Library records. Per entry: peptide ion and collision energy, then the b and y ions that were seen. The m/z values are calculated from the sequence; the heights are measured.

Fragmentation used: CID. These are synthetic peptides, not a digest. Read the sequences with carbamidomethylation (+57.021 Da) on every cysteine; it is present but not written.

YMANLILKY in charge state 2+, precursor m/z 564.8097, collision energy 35
{182.08, 360} = y1,{295.11, 362} = b2,{310.18, 321} = y2,{366.15, 73} = b3,{382.24, 4} = y6^2+
{417.76, 14} = y7^2+,{423.26, 506} = y3,{474.27, 451} = b8^2+,{480.19, 39} = b4,{483.28, 28} = y8^2+
{536.34, 395} = y4,{593.28, 136} = b5,{649.43, 55} = y5,{706.36, 592} = b6,{763.47, 151} = y6
{819.44, 385} = b7,{834.51, 913} = y7,{947.54, 1000} = b8,{965.55, 49} = y8

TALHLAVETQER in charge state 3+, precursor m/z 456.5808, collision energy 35
{173.09, 252} = b2,{175.12, 95} = y1,{212.12, 14} = b4^2+,{216.61, 20} = y3^2+,{267.14, 256} = y4^2+
{268.66, 23} = b5^2+,{286.18, 48} = b3,{304.16, 388} = y2,{304.18, 388} = b6^2+,{331.66, 173} = y5^2+
{353.72, 415} = b7^2+,{381.19, 186} = y6^2+,{418.24, 597} = b8^2+,{423.24, 63} = b4,{432.22, 309} = y3
{468.76, 125} = b9^2+,{473.25, 10} = y8^2+,{533.27, 1000} = y4,{536.32, 59} = b5,{541.78, 39} = y9^2+
{597.31, 46} = b11^2+,{598.33, 855} = y10^2+,{607.36, 455} = b6,{633.84, 62} = y11^2+,{662.31, 366} = y5
{706.42, 349} = b7,{761.38, 63} = y6,{832.42, 12} = y7,{835.47, 153} = b8,{936.51, 6} = b9
{945.50, 7} = y8

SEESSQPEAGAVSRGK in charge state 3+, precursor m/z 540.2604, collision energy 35
{204.13, 1} = y2,{217.08, 107} = b2,{309.19, 1} = y6^2+,{346.12, 31} = b3,{360.24, 1} = y3
{373.22, 3} = y8^2+,{433.16, 12} = b4,{437.74, 1} = y9^2+,{447.27, 3} = y4,{486.27, 86} = y10^2+
{520.19, 4} = b5,{546.34, 1} = y5,{550.30, 20} = y11^2+,{593.81, 97} = y12^2+,{617.37, 1} = y6
{637.33, 289} = y13^2+,{648.25, 8} = b6,{674.39, 3} = y7,{701.85, 1000} = y14^2+,{708.32, 3} = b14^2+
{745.43, 3} = y8,{766.37, 5} = y15^2+,{874.34, 1} = b8,{874.47, 1} = y9,{945.38, 1} = b9
{971.53, 1} = y10,{1002.40, 1} = b10,{1073.44, 1} = b11